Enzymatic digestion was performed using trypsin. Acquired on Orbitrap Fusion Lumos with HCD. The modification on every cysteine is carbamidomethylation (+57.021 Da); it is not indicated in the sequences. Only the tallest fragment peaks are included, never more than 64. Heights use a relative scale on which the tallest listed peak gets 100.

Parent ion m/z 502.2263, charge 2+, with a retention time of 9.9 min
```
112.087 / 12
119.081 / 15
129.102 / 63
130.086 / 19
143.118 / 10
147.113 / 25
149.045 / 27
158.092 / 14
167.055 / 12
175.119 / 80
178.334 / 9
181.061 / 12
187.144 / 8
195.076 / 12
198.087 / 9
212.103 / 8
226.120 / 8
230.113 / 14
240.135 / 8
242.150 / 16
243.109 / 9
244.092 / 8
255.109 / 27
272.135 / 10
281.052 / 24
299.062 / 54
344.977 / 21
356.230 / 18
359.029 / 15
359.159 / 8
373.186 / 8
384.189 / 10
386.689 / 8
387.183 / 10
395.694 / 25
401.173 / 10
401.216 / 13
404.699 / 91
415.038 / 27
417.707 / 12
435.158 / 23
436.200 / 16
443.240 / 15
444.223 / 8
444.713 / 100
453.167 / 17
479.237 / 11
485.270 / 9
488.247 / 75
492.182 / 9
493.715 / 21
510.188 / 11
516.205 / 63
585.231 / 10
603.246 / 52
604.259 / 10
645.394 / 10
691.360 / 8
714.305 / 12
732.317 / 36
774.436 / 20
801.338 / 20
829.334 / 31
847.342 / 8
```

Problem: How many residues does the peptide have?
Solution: Number of residues: 8.

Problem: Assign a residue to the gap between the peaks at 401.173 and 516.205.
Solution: A gap of 115.032 fits aspartate (D), residue mass 115.027.

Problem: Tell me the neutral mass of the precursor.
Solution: (m/z − 1.00728) × 2 = 1002.438 Da.

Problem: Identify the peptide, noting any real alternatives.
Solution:
1. DREDSPER (0.99)

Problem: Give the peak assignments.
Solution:
Imm-R-NH3	112.087
y(1)-NH3	158.092
y(1)	175.119
b(2)-NH3	255.109
b(2)	272.135
a(3)	373.186
y(3)-NH3	384.189
b(3)	401.173
y(3)	401.216
y(7)-NH3++	436.200
y(7)++	444.713
y(4)	488.247
p-NH3++	493.715
b(4)	516.205
b(5)-H2O	585.231
y(6)-H2O	714.305
y(6)	732.317
a(7)	801.338
b(7)	829.334

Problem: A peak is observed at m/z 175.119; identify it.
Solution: mz=175.119; ion=y(1); description=the last residue (R), charge 1+

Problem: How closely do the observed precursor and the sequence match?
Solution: The mass error is +1.4 ppm, as the calculated m/z is 502.2256.